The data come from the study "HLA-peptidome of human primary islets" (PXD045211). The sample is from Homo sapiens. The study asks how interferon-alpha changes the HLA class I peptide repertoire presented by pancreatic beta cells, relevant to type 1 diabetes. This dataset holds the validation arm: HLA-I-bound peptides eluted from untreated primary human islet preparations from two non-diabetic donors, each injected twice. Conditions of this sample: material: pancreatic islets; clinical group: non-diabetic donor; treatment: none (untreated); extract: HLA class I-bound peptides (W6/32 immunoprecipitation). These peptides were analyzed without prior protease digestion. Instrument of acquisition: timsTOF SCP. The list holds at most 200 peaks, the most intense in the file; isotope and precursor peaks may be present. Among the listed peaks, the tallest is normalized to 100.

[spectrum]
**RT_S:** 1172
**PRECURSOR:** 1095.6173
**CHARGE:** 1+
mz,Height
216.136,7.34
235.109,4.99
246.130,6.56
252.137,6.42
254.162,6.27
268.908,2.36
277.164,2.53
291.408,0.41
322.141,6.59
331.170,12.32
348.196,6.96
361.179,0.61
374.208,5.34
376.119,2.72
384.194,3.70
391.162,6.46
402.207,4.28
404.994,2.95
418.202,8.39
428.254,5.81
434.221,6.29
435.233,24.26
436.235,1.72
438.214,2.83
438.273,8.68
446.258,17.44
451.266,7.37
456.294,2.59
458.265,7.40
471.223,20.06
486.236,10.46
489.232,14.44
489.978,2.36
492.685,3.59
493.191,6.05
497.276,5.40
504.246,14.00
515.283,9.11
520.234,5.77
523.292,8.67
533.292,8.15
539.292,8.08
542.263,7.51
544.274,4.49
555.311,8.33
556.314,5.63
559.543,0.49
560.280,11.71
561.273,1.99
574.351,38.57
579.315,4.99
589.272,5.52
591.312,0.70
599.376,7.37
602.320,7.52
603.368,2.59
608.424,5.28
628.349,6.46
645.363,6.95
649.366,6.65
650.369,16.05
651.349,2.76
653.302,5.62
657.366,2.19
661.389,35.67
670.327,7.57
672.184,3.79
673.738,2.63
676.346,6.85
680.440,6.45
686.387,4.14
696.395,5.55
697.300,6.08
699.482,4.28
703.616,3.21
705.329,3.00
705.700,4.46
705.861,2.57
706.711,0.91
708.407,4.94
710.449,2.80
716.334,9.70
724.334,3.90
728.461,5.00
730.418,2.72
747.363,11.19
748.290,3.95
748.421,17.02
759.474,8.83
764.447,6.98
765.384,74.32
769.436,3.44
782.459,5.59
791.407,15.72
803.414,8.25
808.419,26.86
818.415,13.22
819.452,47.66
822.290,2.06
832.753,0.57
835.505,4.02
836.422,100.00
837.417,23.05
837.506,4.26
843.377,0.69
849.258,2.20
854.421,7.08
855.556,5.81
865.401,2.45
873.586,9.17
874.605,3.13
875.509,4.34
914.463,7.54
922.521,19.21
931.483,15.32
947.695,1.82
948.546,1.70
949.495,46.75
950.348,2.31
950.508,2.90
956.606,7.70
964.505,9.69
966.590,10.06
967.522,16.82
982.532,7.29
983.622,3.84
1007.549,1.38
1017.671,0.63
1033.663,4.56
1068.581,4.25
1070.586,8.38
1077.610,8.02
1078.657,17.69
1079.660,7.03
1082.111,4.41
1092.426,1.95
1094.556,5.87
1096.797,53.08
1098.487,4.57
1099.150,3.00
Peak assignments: y4 446.258, y5 +K 574.351, y6 +S 661.389, y7 +S 748.421, y8 +A 819.452, y9 +Y 982.532, b2 +IY 277.164, b3 +A 348.196, b4 +S 435.233, b6 +SK 650.369, b7 +D 765.384, b8 +A 836.422, b9 +I 949.495, y4-H2O 428.254, y7-H2O 730.418, y9-H2O 964.505, b5-H2O 504.246, b7-H2O 747.363, b8-H2O 818.415, b9-H2O 931.483, a8 808.419, parent-H2O 1077.610, int(SK) 216.136, int(YA) 235.109, int(YAS) 322.141, int(ASSK) 374.208, int(SKDA) 402.207, int(SSKD) 418.202, b4 M+1 436.235, b8 M+1 837.417, b9 M+1 950.508
Interpretation: IYASSKDAIK, 99%
PTMs: none | Monoisotopic mass: 1094.5972 Da | Mass error: +11.7 ppm | Matched intensity: 48% | Backbone bonds with an ion: 9 of 9 | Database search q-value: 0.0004 | Order not fixed by the main ion series: none